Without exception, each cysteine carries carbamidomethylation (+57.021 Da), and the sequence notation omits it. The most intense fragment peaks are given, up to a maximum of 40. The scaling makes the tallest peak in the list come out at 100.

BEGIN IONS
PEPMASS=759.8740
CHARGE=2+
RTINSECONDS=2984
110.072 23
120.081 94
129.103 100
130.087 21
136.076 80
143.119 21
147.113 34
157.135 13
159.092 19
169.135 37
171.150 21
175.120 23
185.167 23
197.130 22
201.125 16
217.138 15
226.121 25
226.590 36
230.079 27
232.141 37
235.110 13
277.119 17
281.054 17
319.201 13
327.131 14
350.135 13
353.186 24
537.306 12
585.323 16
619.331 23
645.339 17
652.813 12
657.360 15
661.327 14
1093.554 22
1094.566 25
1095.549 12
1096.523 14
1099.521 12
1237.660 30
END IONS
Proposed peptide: DNPVANNAWAFATK (0.85) or another sequence or form (0.15)
Modified residues: none
Monoisotopic mass: 1517.7263 Da
Error: +4.7 ppm
Intensity explained: 39%
Bonds covered: 6 of 13
Taxon: Arabidopsis thaliana
Peptide ends: one end was not made by the enzyme
Marked peaks:
129.103: y1-H2O
120.081: immonium F
147.113: y1
230.079: b2
1094.566: y10 isotope
1093.554: y10
130.087: y1-NH3
159.092: immonium W
645.339: y12++
327.131: b3
319.201: y3
537.306: y5

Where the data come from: Taxonomy: Arabidopsis thaliana. Experimental condition: strain: Col-0; genotype: wild type; treatment: 15N metabolic labelling. The sample was digested using trypsin. Fragmentation by HCD; spectra measured on Orbitrap Exploris 240.